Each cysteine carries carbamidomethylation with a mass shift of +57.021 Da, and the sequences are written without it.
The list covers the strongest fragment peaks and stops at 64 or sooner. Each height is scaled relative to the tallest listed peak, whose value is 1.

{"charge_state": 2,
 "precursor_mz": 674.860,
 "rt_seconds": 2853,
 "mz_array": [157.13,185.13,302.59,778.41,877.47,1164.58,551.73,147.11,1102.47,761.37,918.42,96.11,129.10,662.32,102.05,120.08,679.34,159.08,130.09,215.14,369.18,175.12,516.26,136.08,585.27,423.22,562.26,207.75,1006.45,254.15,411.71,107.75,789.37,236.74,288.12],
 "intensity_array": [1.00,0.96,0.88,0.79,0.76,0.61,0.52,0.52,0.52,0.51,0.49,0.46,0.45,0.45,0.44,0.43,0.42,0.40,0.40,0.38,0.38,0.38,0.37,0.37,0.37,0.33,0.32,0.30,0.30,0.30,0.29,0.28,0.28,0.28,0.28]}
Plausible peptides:
- LASAEVVQQFEK: 0.99
Mods: none
Molecular formula: C60H97N15O20
Calculated monoisotopic mass: 1347.7034 Da
Backbone bonds with an ion: 6 of 11
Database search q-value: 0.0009
From protein: PUL domain-containing protein (ASPBRDRAFT_134434, A0A1L9U8E3)
Protein positions: 309-320
Fragment matches: 147.11 y1 | 423.22 y3 | 679.34 y5 | 778.41 y6 | 877.47 y7 | 1164.58 y10 | 185.13 b2 | 129.10 y1-H2O | 130.09 y1-NH3 | 662.32 y5-NH3 | 254.15 b3-H2O | 157.13 a2 | 159.08 int. AS | 102.05 imm E | 120.08 imm F

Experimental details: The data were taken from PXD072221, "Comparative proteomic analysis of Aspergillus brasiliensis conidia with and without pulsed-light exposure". Source species: Aspergillus brasiliensis CBS 101740. Peptides were generated by digestion with trypsin. Source instrument: Q Exactive HF.